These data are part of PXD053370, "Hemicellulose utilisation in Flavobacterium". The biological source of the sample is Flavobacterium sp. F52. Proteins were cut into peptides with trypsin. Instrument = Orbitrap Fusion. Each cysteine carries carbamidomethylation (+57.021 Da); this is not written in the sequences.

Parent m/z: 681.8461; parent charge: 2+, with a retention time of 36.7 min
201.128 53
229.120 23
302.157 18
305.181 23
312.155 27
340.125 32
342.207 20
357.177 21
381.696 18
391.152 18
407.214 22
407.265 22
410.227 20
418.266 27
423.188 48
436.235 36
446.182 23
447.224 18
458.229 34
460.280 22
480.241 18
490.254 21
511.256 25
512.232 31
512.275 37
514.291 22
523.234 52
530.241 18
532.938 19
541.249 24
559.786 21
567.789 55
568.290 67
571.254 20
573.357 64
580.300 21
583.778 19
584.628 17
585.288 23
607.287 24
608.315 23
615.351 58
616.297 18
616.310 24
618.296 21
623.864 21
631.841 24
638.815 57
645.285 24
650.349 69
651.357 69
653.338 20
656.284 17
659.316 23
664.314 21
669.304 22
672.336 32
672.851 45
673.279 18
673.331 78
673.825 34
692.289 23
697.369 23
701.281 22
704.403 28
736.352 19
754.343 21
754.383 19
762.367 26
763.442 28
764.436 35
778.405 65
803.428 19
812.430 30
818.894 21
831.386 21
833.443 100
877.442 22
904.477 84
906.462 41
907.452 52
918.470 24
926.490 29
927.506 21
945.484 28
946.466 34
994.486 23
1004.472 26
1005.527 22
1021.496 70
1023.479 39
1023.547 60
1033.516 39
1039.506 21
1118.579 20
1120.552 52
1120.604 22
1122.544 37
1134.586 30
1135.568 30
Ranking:
- EISEAEMIEAIK, confident, 99%
Elemental formula: C58H99N13O22S
Error: +2.1 ppm
Backbone bonds with an ion: 7 of 11
Protein: Polyribonucleotide nucleotidyltransferase (pnp, A0AAI8CHR1)
Observed mass: 1361.678 Da
Fragment annotation:
833.44 y7
904.48 y8
673.33 precursor-NH3++
573.36 y5
1120.55 y10
672.85 precursor-H2O++
1033.52 y9
512.23 b5-H2O
704.40 y6
312.16 b3-H2O
608.32 y11-H2O++
460.28 y4
530.24 b5